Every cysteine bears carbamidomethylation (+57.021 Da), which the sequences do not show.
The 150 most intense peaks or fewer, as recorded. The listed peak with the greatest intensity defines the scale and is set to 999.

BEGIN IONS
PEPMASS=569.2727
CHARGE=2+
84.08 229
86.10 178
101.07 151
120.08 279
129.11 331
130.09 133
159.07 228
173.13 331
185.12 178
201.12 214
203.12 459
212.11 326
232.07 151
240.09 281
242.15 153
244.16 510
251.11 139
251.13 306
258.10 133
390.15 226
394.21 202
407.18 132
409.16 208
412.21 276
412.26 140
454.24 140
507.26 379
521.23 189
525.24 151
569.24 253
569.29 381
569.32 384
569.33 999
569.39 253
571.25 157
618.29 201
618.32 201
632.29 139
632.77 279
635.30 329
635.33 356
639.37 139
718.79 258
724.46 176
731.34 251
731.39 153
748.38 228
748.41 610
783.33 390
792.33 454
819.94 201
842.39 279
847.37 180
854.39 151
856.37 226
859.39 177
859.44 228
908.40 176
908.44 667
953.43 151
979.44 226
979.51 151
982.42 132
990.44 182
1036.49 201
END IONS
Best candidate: TGACIQCSIK 0.99
Molecular formula: C45H80N14O16S2
Calculated monoisotopic mass: 1136.5318 Da
Error: -0.9 ppm
Share of listed intensity explained: 23%
Backbone bonds with an ion: 6 of 9
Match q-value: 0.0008
From protein: Protein Jade-3 (JADE3, Q92613)
Taxon: Homo sapiens
Peak labels:
  84.08 Imm-K-17
  86.10 Imm-L/I
  101.07 Imm-Q
  159.07 b2
  212.11 b3-18
  390.15 b4
  507.26 y4
  618.29 y5-17
  635.33 y5
  731.39 y6-17
  748.41 y6
  908.44 y7
  1036.49 y9

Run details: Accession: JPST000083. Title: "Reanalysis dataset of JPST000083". The sample originates from Homo sapiens. Sample details: strain: 414C2 induced pluripotent stem cell line; material: cells. For digestion, trypsin was used. What were the spectra measured on? TripleTOF 5600.